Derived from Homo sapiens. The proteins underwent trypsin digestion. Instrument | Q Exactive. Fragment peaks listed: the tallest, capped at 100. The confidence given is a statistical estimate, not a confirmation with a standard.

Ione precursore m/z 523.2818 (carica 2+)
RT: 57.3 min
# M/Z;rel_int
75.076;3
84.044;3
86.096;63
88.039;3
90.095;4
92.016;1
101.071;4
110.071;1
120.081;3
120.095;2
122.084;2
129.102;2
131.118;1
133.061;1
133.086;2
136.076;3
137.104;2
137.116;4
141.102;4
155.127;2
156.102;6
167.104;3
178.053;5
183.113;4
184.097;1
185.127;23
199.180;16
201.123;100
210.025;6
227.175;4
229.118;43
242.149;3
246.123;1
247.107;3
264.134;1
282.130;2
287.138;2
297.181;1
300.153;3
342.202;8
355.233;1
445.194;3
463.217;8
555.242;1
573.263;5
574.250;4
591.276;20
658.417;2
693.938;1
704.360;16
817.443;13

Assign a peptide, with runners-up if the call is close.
{"DILIQYDR[+10.0083]": "near certain"}

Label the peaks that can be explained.
ion	m/z
y1	185.127
y2	300.153
y3	463.217
y4	591.276
y5	704.360
y6	817.443
b2	229.118
b3	342.202
y4-H2O	573.263
y4-NH3	574.250
y4-H2O++	287.138
a1	88.039
a2	201.123
int. IL-CO	199.180
int. IL	227.175
int. IQ	242.149
int. LIQ	355.233
imm. Q-NH3	84.044
imm. L/I	86.096
imm. Q	101.071
imm. Y	136.076